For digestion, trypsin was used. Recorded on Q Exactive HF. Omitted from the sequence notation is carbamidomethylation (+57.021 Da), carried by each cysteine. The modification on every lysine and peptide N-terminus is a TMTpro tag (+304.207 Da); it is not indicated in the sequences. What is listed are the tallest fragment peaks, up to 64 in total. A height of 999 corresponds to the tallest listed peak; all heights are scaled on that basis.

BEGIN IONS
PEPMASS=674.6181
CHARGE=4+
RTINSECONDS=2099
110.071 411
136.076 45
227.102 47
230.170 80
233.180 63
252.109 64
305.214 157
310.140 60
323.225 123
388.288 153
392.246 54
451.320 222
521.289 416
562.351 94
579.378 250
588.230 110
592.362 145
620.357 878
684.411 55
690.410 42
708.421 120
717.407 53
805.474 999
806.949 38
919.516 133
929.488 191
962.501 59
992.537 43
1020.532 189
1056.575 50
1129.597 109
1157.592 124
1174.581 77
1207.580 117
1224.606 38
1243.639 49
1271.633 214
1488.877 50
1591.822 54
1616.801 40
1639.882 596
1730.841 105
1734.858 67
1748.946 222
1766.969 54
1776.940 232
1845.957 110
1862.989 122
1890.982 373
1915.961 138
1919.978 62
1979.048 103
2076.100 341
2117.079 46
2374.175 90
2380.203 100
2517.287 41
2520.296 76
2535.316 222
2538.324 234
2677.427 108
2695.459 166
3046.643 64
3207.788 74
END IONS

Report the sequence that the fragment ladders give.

The 4+ precursor ion, m/z 674.6181, has neutral mass 2694.443 Da.

Series: y; read from: C-terminus; start: water plus a proton (19.018):
y1 451.320: +432.302 = K(+304.21)
y2 579.378: +128.058 = Q
y3 708.421: +129.043 = E
y4 805.474: +97.053 = P
y5 919.516: +114.042 = N
y6 1056.575: +137.059 = H
y7 1488.877: +432.302 = K(+304.21)
y9 1766.969: +278.092 = a gap that could be D + Y, or F + M, or M + M(+15.99)
y11 1979.048: +212.079 = a gap that could be D + P
y12 2076.100: +97.052 = P
From: last y ion; to: whole peptide (MH+); difference: 619.35 = unidentified residues

b fragments, read from the N-terminus, starting with one proton (1.007):
b1 392.246: +391.239 = S with the terminal +304.21
b2 521.289: +129.043 = E
b3 620.357: +99.068 = V
b4 717.407: +97.050 = P
b6 929.488: +212.081 = a gap that could be D + P
b8 1207.580: +278.092 = a gap that could be D + Y, or F + M, or M + M(+15.99)
b9 1639.882: +432.302 = K(+304.21)
b10 1776.940: +137.058 = H
b11 1890.982: +114.042 = N
b13 2117.079: +226.097 = a gap that could be E + P
Subtracting water and the last b ion from MH+: 560.36 = a gap that could be K(+304.21) + Q

Putting the steps together: SEVP[212.081 Da][278.092 Da]KHNPEQK. This is not a full sequence.

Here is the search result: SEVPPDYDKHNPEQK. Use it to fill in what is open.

212.081: PD, 212.080 by calculation
278.092: YD, 278.090 by calculation
Total: 2694.443 Da calculated, 2694.443 Da from the precursor.

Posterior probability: 99%
Ions assigned:
805.474	y4
620.357	b3
1639.882	b9
521.289	b2
110.071	imm H
1890.982	b11
2076.100	y12
579.378	y2
1776.940	b10
451.320	y1
1748.946	y9-H2O
929.488	b6
1020.532	int. PPDYDK
2695.459	parent
305.214	cleaved tag
592.362	a3
919.516	y5
1862.989	a11
708.421	y3
1207.580	b8
588.230	int. PPDYD
1979.048	y11
562.351	y2-NH3
252.109	int. HN
310.140	int. PPD
684.411	int. KHN
392.246	b1
1766.969	y9
717.407	b4
1488.877	y7
1056.575	y6
227.102	int. PE
2117.079	b13
136.076	imm Y
690.410	y3-H2O